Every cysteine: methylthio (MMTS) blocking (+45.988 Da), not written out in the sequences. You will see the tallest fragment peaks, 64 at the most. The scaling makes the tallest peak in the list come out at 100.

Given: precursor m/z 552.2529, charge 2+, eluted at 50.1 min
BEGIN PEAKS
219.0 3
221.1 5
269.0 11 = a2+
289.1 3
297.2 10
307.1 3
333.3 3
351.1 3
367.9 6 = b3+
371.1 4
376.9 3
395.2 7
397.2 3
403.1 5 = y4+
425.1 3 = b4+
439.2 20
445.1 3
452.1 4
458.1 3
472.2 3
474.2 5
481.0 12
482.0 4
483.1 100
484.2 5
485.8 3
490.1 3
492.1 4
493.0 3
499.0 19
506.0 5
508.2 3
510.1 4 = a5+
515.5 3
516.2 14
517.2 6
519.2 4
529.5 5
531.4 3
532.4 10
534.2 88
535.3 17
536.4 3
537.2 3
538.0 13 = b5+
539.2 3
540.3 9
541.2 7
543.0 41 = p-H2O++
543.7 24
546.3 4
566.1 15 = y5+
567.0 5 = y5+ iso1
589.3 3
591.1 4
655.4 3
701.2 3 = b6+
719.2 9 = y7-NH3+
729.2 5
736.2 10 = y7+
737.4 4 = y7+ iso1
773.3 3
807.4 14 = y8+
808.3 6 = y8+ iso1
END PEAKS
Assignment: CFAGIYAQGK (0.95)
PTMs: only the fixed ones
Molecular formula: C49H74N12O13S2
Calculated monoisotopic mass: 1102.4940 Da
Precursor mass error: -2.5 ppm
Matched intensity: 24%
Residues whose order the peaks leave open: C1-F2, A7-K10

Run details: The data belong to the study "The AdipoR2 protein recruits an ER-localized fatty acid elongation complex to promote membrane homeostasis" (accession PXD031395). Species in the dataset: Caenorhabditis elegans and Homo sapiens. Proteins were proteolysed with trypsin. The data were collected using CID fragmentation. Low-resolution MS/MS; allow 0.5 m/z on fragment masses.